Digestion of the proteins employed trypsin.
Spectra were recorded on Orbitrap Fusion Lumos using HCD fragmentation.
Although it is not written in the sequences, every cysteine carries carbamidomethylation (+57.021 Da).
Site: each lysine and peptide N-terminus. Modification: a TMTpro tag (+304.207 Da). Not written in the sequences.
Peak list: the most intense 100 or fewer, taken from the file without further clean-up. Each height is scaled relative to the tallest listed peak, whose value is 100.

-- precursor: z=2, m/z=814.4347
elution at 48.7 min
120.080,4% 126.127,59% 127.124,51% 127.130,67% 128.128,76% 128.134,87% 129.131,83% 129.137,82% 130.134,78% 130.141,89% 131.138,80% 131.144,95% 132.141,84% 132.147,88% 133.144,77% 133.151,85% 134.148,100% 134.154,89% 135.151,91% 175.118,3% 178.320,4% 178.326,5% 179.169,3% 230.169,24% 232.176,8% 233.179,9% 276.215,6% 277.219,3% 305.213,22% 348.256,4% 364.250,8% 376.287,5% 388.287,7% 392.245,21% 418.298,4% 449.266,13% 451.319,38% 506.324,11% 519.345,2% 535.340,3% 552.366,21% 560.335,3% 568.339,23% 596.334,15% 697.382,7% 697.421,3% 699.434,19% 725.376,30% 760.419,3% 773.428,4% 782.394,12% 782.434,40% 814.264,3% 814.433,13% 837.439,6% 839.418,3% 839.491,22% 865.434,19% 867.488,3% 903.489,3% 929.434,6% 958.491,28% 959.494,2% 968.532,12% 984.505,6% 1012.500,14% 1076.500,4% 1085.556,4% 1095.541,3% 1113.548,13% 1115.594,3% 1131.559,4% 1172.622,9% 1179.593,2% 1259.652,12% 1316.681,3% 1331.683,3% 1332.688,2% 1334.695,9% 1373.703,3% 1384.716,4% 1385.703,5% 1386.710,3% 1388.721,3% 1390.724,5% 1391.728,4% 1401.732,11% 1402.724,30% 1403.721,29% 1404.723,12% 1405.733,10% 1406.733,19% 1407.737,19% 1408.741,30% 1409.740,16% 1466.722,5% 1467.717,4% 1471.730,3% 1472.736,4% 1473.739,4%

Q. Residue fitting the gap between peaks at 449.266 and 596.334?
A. With a residue mass of 147.068, phenylalanine (F) matches the gap of 147.068.

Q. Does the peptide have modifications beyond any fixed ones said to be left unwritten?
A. Yes. On the peptide: oxidation on M6.

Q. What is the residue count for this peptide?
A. The peptide is 9 residues long.

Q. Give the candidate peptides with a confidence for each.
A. SGFEGM[Oxidation]FTK
Certainty: 99%

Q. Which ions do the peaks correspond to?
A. 134.15 -> tag reporter; 131.14 -> tag reporter; 135.15 -> tag reporter; 134.15 -> tag reporter; 130.14 -> tag reporter; 132.15 -> tag reporter; 128.13 -> tag reporter; 133.15 -> tag reporter; 132.14 -> tag reporter; 129.13 -> tag reporter; 129.14 -> tag reporter; 131.14 -> tag reporter; 130.13 -> tag reporter; 133.14 -> tag reporter; 128.13 -> tag reporter; 127.13 -> tag reporter; 126.13 -> tag reporter; 127.12 -> tag reporter; 782.43 -> prec-CH4SO++; 451.32 -> y1+; 725.38 -> b4+; 568.34 -> a3+; 305.21 -> whole tag; 839.49 -> y5-CH4SO+; 552.37 -> y2+; 392.25 -> b1+; 865.43 -> b6-CH4SO+; 699.43 -> y3+; 596.33 -> b3+; 1012.50 -> b7-CH4SO+; 814.43 -> prec++; 1113.55 -> b8-CH4SO+; 449.27 -> b2+; 968.53 -> y6-CH4SO+; 782.39 -> b5+; 1172.62 -> y8-CH4SO+; 364.25 -> a1+; 697.38 -> a4+; 929.43 -> b6+; 120.08 -> imm. F; 1076.50 -> b7+; 903.49 -> y5+; 535.34 -> y2-NH3+; 1179.59 -> y7+

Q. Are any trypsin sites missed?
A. Missed cleavages: none.